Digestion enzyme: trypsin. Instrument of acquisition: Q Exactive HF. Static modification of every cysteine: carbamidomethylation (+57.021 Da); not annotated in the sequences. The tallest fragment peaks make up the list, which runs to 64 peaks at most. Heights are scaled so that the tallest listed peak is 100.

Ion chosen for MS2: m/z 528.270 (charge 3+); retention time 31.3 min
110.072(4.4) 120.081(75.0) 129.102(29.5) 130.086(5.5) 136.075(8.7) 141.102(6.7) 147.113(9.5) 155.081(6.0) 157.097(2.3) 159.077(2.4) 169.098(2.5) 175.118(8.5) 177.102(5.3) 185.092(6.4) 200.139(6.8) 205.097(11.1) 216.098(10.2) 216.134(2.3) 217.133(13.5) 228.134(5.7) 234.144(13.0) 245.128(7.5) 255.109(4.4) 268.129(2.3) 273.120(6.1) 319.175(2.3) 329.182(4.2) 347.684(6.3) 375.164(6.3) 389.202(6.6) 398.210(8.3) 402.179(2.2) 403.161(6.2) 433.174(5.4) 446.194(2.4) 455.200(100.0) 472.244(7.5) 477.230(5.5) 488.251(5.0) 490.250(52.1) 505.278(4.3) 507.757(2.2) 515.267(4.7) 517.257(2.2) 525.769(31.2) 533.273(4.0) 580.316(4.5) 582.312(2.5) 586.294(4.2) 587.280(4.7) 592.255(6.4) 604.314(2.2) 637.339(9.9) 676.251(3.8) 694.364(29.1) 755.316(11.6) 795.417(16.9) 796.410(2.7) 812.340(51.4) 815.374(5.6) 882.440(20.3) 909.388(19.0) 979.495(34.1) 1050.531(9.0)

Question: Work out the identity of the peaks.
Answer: {"y1": 175.118, "y5": 580.316, "y6": 637.339, "y6 2+": 319.175, "y7": 694.364, "y7 2+": 347.684, "y8": 795.417, "y8 2+": 398.210, "y9": 882.440, "y10": 979.495, "y10 2+": 490.250, "y11": 1050.531, "y11 2+": 525.769, "y12 2+": 582.312, "b2": 205.097, "b5": 533.273, "b6": 604.314, "y8-H2O 2+": 389.202, "y11-NH3 2+": 517.257, "b4-H2O": 402.179, "b4-NH3": 403.161, "b5-H2O": 515.267, "b6-H2O": 586.294, "b6-NH3": 587.280, "a2": 177.102, "a5": 505.278, "int AP-CO": 141.102, "int PS-CO": 157.097, "int GT": 159.077, "int AP": 169.098, "int PS": 185.092, "int NI-CO": 200.139, "int TN": 216.098, "int NI": 228.134, "int GTN-H2O": 255.109, "int GTN": 273.120, "int TNI": 329.182, "immonium F": 120.081, "immonium Y": 136.075}

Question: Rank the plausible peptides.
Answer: FGTNIAPSTGGGGYKR, probability 99%
Looks chimeric with: FPGYDNESK (2+, m/z 528.73): y1 147.113, y2 234.144, b2 245.128, y4 477.230, y5 592.255, y6 755.316, y7 812.340, y8 909.388